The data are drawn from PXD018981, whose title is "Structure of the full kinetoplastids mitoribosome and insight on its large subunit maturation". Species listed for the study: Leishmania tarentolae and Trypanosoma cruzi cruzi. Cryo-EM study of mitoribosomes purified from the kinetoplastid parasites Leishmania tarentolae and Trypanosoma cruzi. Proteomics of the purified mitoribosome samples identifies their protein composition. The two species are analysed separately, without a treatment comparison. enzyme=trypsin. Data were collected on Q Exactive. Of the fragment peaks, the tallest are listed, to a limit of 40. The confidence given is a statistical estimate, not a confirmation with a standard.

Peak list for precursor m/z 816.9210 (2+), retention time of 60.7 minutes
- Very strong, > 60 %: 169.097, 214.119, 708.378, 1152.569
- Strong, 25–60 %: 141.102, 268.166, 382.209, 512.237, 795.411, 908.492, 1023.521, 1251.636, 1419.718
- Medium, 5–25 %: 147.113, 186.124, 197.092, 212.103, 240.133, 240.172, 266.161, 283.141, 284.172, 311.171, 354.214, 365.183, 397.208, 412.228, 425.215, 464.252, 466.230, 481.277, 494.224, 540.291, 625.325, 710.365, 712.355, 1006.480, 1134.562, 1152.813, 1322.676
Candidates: {"VNPAVEDLSPAQQHK": "99%"}
Chemical formula: C70H113N21O24
Calculated monoisotopic mass: 1631.8267 Da
Share of listed intensity explained: 92%
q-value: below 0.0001
Taxon: Leishmania tarentolae
Precursor neutral mass: 1631.827 Da
Order not fixed by the main ion series: V1-N2, P10-A11
Ions assigned: 141.102 [PA-CO internal], 147.113 [y1], 169.097 [PA internal], 186.124 [a2], 197.092 [b2-NH3], 212.103 [NP internal], 214.119 [b2], 266.161 [y2-H2O], 268.166 [PAV internal], 283.141 [NPA internal], 284.172 [y2], 311.171 [b3], 354.214 [a4], 365.183 [b4-NH3], 382.209 [b4], 397.208 [PAVE internal], 412.228 [y3], 425.215 [PAQQ internal], 464.252 [b5-NH3], 481.277 [b5], 512.237 [PAVED internal], 540.291 [y4], 708.378 [y6], 710.365 [y13^2], 795.411 [y7], 908.492 [y8], 1023.521 [y9], 1134.562 [y10-H2O], 1152.569 [y10], 1251.636 [y11], 1322.676 [y12], 1419.718 [y13]